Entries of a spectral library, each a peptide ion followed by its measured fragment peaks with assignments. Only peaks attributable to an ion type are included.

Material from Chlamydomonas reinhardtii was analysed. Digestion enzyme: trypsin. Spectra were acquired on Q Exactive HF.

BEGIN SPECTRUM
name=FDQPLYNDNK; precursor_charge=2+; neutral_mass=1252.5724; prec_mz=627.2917
#peak_mz | Int. | annotation
973.472 | 8.66 | y8-H2O
863.424 | 100.00 | y7
846.395 | 41.41 | y7-NH3
766.366 | 15.54 | y6
653.287 | 30.15 | y5
603.275 | 12.72 | int(PLYND)
490.224 | 20.74 | y4
472.210 | 4.06 | y4-H2O
393.138 | 3.32 | int(YND)
391.160 | 4.50 | b3
376.183 | 5.43 | y3
341.143 | 2.17 | int(DQP)
278.114 | 3.70 | int(YN)
263.102 | 6.73 | b2
261.154 | 6.42 | y2
235.108 | 7.84 | a2
147.113 | 5.58 | y1
136.076 | 7.35 | imm Y
130.087 | 2.81 | y1-NH3
129.102 | 10.21 | y1-H2O
120.081 | 11.32 | imm F
101.071 | 4.50 | imm Q
END SPECTRUM
Confidence: 99%

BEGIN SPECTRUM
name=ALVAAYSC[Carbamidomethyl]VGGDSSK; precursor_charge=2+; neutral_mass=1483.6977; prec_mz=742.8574
#peak_mz | Int. | annotation
1201.516 | 100.00 | y12
1059.440 | 82.00 | y10
896.371 | 76.85 | y9
550.249 | 29.29 | y6
426.270 | 6.90 | b5
321.177 | 3.80 | y3
284.197 | 13.07 | b3
248.068 | 1.35 | int(SC[Carbamidomethyl])
242.150 | 3.80 | int(VAA)
234.145 | 1.67 | y2
185.128 | 13.03 | b2
171.112 | 2.87 | int(VA)
157.133 | 5.12 | a2
147.113 | 1.84 | y1
136.076 | 2.92 | imm Y
130.086 | 1.33 | y1-NH3
END SPECTRUM
Confidence: 99%